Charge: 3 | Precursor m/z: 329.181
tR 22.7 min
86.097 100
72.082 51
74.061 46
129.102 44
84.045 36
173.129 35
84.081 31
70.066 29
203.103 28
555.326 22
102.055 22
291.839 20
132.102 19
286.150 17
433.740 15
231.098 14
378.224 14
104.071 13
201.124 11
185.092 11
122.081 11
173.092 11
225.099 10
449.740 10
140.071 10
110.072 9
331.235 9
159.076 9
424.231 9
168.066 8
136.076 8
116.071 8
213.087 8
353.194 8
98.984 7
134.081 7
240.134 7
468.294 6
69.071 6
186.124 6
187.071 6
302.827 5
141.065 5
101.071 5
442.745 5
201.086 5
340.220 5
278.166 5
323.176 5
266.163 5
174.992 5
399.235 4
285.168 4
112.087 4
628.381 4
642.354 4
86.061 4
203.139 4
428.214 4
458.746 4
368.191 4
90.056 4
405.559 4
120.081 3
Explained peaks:
72.082  imm(V)
74.061  a(1)
84.045  imm(E-H2O)
84.081  imm(K-NH3)
86.097  imm(L/I)
102.055  imm(E)
110.072  imm(H)
132.102  y(1)
173.129  int(TV-CO)
201.124  int(TV)
203.103  a(2)
203.139  y(2)
213.087  b(2)-H2O
225.099  int(SH)
231.098  b(2)
266.163  int(HK)
278.166  y(5) 2+
323.176  precursor-H2O 3+
331.235  y(3)
353.194  int(SHK)
378.224  y(7) 2+
424.231  int(SHKA)
433.740  y(8)-H2O 2+
442.745  y(8) 2+
468.294  y(4)
555.326  y(5)
Best hit: TETVSHKAL, probability 99%
Mods: none
Calculated mass: 984.5240 Da
Taxon: Homo sapiens
Precursor neutral mass: 984.521 Da
Order not fixed by the main ion series: T3-V4

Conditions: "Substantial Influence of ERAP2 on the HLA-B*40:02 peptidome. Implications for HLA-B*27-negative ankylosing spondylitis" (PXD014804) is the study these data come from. The sample derives from Homo sapiens. Recorded for this sample: strain: HMy2.C1R transfected with HLA-B*40:02; material: B lymphoblastoid cells; extract: HLA class I-bound peptides (W6/32 immunoaffinity, acid elution). Sample preparation did not include digestion with a protease. Instrument and fragmentation method: Q Exactive, HCD.